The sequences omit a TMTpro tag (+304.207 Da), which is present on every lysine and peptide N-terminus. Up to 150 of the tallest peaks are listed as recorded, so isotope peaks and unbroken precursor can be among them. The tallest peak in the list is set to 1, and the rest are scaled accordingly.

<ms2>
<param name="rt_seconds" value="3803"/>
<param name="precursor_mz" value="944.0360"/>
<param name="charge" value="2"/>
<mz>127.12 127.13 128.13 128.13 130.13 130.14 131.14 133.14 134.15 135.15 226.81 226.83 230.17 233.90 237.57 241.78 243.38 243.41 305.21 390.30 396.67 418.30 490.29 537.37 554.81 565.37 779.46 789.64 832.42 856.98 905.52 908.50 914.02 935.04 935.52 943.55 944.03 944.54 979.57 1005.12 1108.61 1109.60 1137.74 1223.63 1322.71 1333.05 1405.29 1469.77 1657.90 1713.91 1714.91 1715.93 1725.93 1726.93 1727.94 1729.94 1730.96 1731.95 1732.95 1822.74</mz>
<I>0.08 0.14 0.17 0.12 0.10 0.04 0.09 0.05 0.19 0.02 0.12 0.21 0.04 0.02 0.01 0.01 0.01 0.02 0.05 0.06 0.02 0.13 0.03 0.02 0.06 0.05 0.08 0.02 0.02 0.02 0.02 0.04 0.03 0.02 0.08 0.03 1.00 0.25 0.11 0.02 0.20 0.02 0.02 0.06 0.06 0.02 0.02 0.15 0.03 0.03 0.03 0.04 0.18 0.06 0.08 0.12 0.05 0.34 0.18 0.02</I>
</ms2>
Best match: IFVDEGPSMKR (99%)
Modified residues: only the fixed ones
Calculated mass: 1886.0581 Da
Precursor error: -0.3 ppm
Cleavages seen: 6 of 10
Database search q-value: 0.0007
Stretches of unproven order: G6-K10
Labelled peaks: 979.57 is y6; 490.29 is y6++; 1108.61 is y7; 554.81 is y7++; 1223.63 is y8; 1322.71 is y9; 1469.77 is y10; 418.30 is b1; 565.37 is b2; 779.46 is b4; 908.50 is b5; 856.98 is b10++; 905.52 is y5-NH3; 390.30 is a1; 537.37 is a2; 935.52 is parent-NH3++; 944.03 is parent++; 305.21 is tag ion; 127.12 is tag reporter; 127.13 is tag reporter; 128.13 is tag reporter; 128.13 is tag reporter; 130.13 is tag reporter; 130.14 is tag reporter; 131.14 is tag reporter; 133.14 is tag reporter; 134.15 is tag reporter; 135.15 is tag reporter; 944.54 is parent++ M+1

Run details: Digestion enzyme: trypsin. Source instrument: Orbitrap Fusion Lumos.